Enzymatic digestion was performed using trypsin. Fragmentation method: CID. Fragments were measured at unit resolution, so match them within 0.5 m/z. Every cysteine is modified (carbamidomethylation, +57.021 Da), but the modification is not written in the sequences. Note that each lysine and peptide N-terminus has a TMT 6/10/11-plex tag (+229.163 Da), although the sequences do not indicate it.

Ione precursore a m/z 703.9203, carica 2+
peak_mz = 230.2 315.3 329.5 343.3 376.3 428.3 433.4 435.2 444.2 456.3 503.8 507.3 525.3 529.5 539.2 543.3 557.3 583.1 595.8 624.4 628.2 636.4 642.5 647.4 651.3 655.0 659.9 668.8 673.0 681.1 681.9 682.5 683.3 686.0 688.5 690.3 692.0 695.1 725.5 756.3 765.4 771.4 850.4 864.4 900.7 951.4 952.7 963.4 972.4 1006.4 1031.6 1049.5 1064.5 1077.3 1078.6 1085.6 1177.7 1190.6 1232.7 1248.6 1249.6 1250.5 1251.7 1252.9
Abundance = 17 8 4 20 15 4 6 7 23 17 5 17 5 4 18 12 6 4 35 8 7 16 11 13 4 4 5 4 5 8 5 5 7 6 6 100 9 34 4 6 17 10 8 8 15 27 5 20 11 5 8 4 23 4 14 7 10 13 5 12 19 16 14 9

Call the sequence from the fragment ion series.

The precursor, m/z 703.9203 with charge state 2+, has neutral mass 1405.826 Da.

Starting from water plus a proton (19.018), the y series reads from the C-terminus:
y1 376.3: +357.3 = K(+229.16)
y2 507.3: +131.0 = M
y3 636.4: +129.1 = E
y4 765.4: +129.0 = E
y5 864.4: +99.0 = V
y6 951.4: +87.0 = S
y7 1064.5: +113.1 = L/I
Step from the last y ion to MH+: 342.3 = L/I with the terminal +229.16

b series (read from the N-terminus; start 1.007, a proton):
b1 343.3: +342.3 = L/I with the terminal +229.16
b2 456.3: +113.0 = L/I
b3 543.3: +87.0 = S
b4 642.5: +99.2 = V
b5 771.4: +128.9 = E
b7 1031.6: +260.2 = a gap that could be E + M, or F + L/I, or L/I + M(+15.99), or P + Y
From the last b ion up to MH+ less water: 357.2 = K(+229.16)

Record: peptide LISVEEMK, matched; mass 1405.826 Da, calculated. These steps cannot tell L from I.

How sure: 99%
Assigned peaks: 315.3 is a1; 343.3 is b1; 376.3 is y1; 428.3 is a2; 456.3 is b2; 507.3 is y2; 525.3 is b3-18; 543.3 is b3; 624.4 is b4-18; 636.4 is y3; 642.5 is b4; 695.1 is prec-18^2; 765.4 is y4; 771.4 is b5; 864.4 is y5; 951.4 is y6; 1031.6 is b7; 1064.5 is y7